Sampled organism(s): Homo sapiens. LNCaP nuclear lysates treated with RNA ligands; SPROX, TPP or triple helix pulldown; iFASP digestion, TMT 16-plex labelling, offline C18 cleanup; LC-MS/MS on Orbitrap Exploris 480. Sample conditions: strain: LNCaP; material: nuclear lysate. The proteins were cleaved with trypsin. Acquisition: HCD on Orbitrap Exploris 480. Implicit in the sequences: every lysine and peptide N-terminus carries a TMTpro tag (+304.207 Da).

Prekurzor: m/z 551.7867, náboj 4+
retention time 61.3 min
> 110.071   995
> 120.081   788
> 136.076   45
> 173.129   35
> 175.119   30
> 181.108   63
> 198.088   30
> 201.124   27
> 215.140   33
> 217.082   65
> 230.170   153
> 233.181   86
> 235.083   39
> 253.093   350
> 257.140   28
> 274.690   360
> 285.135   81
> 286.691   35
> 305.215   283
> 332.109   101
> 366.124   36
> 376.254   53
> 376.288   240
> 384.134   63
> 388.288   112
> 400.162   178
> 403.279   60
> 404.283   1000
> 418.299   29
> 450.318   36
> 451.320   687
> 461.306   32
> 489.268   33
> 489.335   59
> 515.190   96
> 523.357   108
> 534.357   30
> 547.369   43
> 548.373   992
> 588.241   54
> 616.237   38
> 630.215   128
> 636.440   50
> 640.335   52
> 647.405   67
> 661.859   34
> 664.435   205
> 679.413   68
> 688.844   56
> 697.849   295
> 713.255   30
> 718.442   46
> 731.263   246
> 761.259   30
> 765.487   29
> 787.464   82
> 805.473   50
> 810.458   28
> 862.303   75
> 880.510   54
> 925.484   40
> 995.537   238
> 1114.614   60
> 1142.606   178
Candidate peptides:
  VFITDDFHDMMPK [99%]
Formula: C88[13C]14H156N18[15N]4O27S2; Matched intensity: 80%; Bonds covered: 11 of 12; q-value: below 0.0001; Order taken from the database: F2-I3
Annotated peaks: 110.07 (immonium H), 120.08 (immonium F), 215.14 (int. IT), 217.08 (int. TD), 253.09 (int. HD), 257.14 (int. FH-CO), 274.69 (y2++), 285.14 (int. FH), 305.22 (tag ion), 332.11 (int. TDD), 376.29 (a1), 384.13 (int. HDM), 400.16 (int. DFH), 404.28 (b1), 451.32 (y1), 515.19 (int. DDFH), 523.36 (a2), 548.37 (y2), 636.44 (a3), 640.34 (b8++), 664.44 (b3), 679.41 (y3), 688.84 (b9-H2O++), 697.85 (b9++), 765.49 (b4), 810.46 (y4), 880.51 (b5), 925.48 (y5), 995.54 (b6), 1114.61 (a7), 1142.61 (b7)